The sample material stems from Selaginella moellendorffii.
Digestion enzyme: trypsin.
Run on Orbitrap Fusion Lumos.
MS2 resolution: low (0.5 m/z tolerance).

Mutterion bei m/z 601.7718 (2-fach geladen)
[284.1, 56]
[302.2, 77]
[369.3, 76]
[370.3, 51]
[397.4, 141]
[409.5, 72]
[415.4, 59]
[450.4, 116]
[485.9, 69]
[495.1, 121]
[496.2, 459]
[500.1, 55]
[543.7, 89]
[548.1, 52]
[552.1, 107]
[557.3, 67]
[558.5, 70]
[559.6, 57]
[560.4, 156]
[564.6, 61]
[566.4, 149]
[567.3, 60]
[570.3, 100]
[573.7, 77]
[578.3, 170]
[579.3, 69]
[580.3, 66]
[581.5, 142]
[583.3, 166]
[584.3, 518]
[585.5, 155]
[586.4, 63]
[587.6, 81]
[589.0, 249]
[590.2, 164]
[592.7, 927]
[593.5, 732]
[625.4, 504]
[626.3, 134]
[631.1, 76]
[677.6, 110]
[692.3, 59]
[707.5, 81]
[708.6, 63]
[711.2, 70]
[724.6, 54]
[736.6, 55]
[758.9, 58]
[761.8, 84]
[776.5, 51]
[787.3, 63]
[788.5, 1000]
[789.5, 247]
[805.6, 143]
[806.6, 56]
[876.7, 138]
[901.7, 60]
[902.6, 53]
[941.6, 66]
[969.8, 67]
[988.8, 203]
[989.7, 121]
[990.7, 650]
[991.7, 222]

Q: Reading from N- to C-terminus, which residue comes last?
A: Residue: arginine (R).

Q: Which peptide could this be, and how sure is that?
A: VDSLYESM[Oxidation]SR
P(correct): 99%

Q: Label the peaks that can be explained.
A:
m/z 284.1: b3-H2O
m/z 302.2: b3
m/z 397.4: b4-H2O
m/z 415.4: b4
m/z 495.1: y8++
m/z 496.2: y4
m/z 560.4: b5-H2O
m/z 578.3: b5
m/z 579.3: b5 13C
m/z 592.7: parent-H2O++
m/z 625.4: y5
m/z 626.3: y5 13C
m/z 707.5: b6
m/z 776.5: b7-H2O
m/z 788.5: y6
m/z 789.5: y6 13C
m/z 941.6: b8
m/z 988.8: y8
m/z 989.7: y8 13C